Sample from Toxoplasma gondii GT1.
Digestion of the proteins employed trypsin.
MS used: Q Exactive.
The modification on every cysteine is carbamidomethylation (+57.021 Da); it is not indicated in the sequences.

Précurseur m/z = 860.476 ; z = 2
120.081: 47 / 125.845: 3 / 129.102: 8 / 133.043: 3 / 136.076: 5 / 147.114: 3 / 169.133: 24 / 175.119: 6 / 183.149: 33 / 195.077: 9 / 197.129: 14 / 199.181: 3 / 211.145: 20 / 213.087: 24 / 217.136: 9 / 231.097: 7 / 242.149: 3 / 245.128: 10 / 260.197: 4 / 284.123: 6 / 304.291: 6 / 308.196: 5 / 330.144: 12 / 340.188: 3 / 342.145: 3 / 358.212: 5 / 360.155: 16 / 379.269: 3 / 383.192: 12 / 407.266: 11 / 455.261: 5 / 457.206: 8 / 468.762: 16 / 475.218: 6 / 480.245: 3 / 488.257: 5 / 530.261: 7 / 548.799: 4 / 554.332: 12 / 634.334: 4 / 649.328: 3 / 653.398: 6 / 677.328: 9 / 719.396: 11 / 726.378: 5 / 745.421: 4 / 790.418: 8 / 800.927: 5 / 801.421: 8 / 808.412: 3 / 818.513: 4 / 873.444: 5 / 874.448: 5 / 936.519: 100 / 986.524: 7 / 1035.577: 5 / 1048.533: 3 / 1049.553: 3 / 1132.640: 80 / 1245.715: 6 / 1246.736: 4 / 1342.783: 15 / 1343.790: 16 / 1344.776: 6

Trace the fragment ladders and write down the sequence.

Precursor neutral mass is 1718.937 Da (m/z 860.476, charge state 2+).

y series, C-terminal residue first, counted from water plus a proton (19.018):
y1 147.114: +128.096 = K
y2 260.197: +113.083 = L/I
y3 407.266: +147.069 = F
y4 554.332: +147.066 = F
y5 653.398: +99.066 = V
y? 936.519: +283.121 = a gap (could be P + W, in either order)
y? 1035.577: +99.058 = V
y? 1132.640: +97.063 = P
y? 1245.715: +113.075 = L/I
y? 1342.783: +97.068 = P
Subtract the last y ion from the whole peptide (MH+): 377.16 = a gap of unknown composition

The b ladder begins at 1.007 (a proton) and is read from the N-terminus:
b2 231.097: +230.090 = a gap (could be E + T, or M + V, in either order)
b4 475.218: +244.121 = a gap (could be F + P, or L/I + M, in either order)

Between the cleavages of b 231.097 and y 1342.783, by the precursor mass: 147.07 = F

Partial sequence: <230.090>FPLPV<283.121>VFFLK. L is written for L/I.

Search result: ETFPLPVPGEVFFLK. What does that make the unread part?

- ET: calculated 230.090, observed 230.090
- PGE: calculated 283.117, observed 283.121
Its calculated mass is 1718.928 Da, and the precursor gives 1718.937.

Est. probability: 99%
Fragment assignments:
  120.081 immonium F
  129.102 y1-H2O
  147.114 y1
  169.133 int. PV-CO
  183.149 int. PL-CO
  197.129 int. PV
  211.145 int. PL
  213.087 b2-H2O
  231.097 b2
  245.128 int. FP
  260.197 y2
  284.123 int. PGE
  308.196 int. PLP
  358.212 int. FPL
  360.155 b3-H2O
  383.192 int. VPGE
  407.266 y3
  455.261 int. FPLP
  457.206 b4-H2O
  468.762 y8²⁺
  475.218 b4
  480.245 int. PVPGE
  530.261 int. PGEVF
  554.332 y4
  653.398 y5
  677.328 int. PGEVFF
  745.421 y13²⁺
  936.519 y8
  1035.577 y9
  1132.640 y10
  1245.715 y11
  1342.783 y12
  1343.790 y12+i